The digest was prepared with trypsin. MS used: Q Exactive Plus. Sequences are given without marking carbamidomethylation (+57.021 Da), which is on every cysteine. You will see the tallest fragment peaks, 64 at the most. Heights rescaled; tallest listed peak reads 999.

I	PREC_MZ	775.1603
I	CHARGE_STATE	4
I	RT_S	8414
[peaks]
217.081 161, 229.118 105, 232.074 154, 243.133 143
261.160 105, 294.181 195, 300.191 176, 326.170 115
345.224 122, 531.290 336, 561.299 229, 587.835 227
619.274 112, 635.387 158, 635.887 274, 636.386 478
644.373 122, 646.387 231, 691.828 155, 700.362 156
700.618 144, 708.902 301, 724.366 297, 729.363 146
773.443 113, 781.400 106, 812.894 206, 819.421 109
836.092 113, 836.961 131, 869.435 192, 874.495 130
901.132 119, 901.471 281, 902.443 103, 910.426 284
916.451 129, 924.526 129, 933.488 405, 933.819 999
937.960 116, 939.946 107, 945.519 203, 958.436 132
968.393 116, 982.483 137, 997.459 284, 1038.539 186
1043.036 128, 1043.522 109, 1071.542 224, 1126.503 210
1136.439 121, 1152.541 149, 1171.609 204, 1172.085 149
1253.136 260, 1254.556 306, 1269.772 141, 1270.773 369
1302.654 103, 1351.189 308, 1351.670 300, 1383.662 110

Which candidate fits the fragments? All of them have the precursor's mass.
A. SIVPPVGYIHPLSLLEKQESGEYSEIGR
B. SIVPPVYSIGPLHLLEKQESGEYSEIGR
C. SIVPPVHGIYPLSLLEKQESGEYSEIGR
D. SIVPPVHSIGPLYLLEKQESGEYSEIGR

The answer is B. Matched b and y fragment ions: 16 for A, 21 for B, 16 for C and 16 for D.

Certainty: very strong
Marked peaks:
  933.819 y(25)+++ M+1
  933.488 y(25)+++
  1351.189 y(24)++
  1254.556 y(11)
  724.366 y(6)
  910.426 y(8)
  997.459 y(9)
  901.471 y(24)+++ M+1
  1253.136 y(22)++
  561.299 y(5)
  1071.542 y(19)++
  1126.503 y(10)
  812.894 y(14)++
  1171.609 y(21)++
  294.181 int. VPP
  869.435 y(15)++
  300.191 b(3)
  700.362 y(25)++++
  691.828 y(12)++
  700.618 y(25)++++ M+1
  1043.036 y(18)++
  345.224 y(3)
  901.132 y(24)+++
  937.960 y(16)++
  619.274 y(11)-NH3++
  781.400 y(21)+++
  1302.654 y(23)++